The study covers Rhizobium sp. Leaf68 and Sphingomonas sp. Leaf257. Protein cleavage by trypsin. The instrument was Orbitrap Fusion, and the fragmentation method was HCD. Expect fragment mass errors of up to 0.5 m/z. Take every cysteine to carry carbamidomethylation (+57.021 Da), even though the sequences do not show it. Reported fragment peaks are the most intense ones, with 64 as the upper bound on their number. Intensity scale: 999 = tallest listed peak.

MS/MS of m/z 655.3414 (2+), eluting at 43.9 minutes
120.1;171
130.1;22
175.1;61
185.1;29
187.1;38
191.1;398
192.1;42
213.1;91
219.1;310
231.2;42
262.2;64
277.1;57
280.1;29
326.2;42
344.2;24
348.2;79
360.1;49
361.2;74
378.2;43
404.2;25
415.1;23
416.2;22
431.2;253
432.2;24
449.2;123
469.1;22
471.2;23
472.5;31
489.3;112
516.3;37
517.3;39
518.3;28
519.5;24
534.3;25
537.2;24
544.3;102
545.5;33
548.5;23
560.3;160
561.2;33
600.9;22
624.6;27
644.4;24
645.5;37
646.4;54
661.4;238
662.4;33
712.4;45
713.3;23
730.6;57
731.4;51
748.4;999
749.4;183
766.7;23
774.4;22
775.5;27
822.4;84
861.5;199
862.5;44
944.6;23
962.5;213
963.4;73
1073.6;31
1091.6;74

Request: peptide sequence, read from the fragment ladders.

The precursor at m/z 655.3414 with charge 2+ has a neutral mass of 1308.668 Da.

Series: y; read from: C-terminus; start: water plus a proton (19.018):
y1 175.1: +156.1 = R
y2 262.2: +87.1 = S
y3 361.2: +99.0 = V
y4 489.3: +128.1 = K/Q
y5 560.3: +71.0 = A
y6 661.4: +101.1 = T
y7 748.4: +87.0 = S
y8 861.5: +113.1 = L/I
y9 962.5: +101.0 = T
y10 1091.6: +129.1 = E
Last y -> MH+ (whole peptide): 218.1 = tentatively A + F, or A + M(+15.99), or M + S, order unknown

The b ions, taken from the N-terminus, build up from a proton (1.007):
b2 219.1: +218.1 = tentatively A + F, or A + M(+15.99), or M + S, order unknown
b3 348.2: +129.1 = E
b4 449.2: +101.0 = T

That gives [218.1 Da]ETLSTA(K/Q)VSR; these steps do not settle the rest. Leu and Ile weigh the same, so both are written L.

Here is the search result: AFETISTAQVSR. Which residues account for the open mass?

- AF: calculated 218.106, observed 218.1
The whole peptide comes to 1308.667 Da, against 1308.668 measured.

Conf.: 0.99
What each peak is: y7 at 748.4 | a2 at 191.1 | b2 at 219.1 | b4-H2O at 431.2 | y6 at 661.4 | y9 at 962.5 | y8 at 861.5 | y7 iso1 at 749.4 | immonium F at 120.1 | y5 at 560.3 | b4 at 449.2 | y4 at 489.3 | b5-H2O at 544.3 | b3 at 348.2 | y10 at 1091.6 | y3 at 361.2 | y9 iso1 at 963.4 | y2 at 262.2 | y1 at 175.1 | precursor-H2O^2 at 646.4 | y8 iso1 at 862.5 | y6 iso1 at 662.4 | y5 iso1 at 561.2 | b5-H2O iso1 at 545.5 | y10-H2O at 1073.6 | a5 at 534.3 | y6-NH3 at 644.4 | y3-NH3 at 344.2 | y4-H2O at 471.2 | y9-H2O at 944.6